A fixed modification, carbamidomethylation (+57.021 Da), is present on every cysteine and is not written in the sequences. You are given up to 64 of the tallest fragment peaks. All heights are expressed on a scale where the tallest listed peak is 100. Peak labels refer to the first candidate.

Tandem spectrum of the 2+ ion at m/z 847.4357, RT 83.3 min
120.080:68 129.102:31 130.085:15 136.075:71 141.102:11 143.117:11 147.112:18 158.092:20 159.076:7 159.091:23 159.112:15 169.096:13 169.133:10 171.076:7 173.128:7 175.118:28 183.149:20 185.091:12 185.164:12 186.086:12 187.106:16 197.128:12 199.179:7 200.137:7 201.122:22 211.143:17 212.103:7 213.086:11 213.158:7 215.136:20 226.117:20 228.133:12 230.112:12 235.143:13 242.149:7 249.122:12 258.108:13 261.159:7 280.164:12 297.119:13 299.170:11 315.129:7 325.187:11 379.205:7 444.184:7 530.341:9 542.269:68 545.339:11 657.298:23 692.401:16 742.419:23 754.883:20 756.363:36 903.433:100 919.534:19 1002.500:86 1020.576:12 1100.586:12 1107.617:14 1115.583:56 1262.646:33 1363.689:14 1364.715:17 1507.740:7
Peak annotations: nothing assigned
Top candidate: none found

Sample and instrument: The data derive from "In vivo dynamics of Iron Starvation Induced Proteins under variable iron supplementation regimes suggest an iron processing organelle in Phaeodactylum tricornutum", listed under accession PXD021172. The sample derives from Phaeodactylum tricornutum. The protease used was trypsin. Recorded on Q Exactive Plus.